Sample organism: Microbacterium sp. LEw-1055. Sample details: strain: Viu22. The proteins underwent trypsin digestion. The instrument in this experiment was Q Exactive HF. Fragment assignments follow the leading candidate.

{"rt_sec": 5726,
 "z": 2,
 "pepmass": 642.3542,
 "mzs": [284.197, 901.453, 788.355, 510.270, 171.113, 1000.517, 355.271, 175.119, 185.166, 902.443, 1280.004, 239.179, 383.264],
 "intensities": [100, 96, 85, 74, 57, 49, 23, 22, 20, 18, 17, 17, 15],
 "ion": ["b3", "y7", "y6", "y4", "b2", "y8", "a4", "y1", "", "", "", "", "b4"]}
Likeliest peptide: IGLVIYDTFSR 99%
Formula: C60H94N14O17 | Theoretical neutral mass: 1282.6921 Da | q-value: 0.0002 | Measured neutral mass: 1282.694 Da